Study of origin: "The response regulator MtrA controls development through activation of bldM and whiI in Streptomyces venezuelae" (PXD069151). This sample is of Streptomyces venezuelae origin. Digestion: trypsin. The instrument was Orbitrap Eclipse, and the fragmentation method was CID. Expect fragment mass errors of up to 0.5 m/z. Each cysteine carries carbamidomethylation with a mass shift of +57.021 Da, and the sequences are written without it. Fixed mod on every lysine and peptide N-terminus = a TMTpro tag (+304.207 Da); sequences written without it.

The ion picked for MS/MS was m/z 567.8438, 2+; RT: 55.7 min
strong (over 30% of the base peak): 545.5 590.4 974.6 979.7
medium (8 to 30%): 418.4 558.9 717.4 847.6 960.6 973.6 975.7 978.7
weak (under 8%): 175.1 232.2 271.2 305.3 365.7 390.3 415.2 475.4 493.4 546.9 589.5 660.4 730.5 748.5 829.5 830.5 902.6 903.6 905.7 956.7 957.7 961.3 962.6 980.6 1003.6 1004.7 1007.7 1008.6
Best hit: LGDGTVIR 0.99
Modified residues: only the fixed ones; Theoretical neutral mass: 1133.6729 Da; Precursor error: +0.1 ppm; Intensity explained: 61%; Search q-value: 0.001; Protein match: FAD-dependent oxidoreductase (DEJ46_27170, A0A5P2AVZ7); Residues the ladder does not order: G4-T5
Fragment annotation:
y1	175.1
y5	545.5
y7	717.4
b1	418.4
b2	475.4
b3	590.4
b5	748.5
b6	847.6
b7	960.6
y2-NH3	271.2
b5-H2O	730.5
b6-H2O	829.5
b6-NH3	830.5
a1	390.3
precursor-H2O(2+)	558.9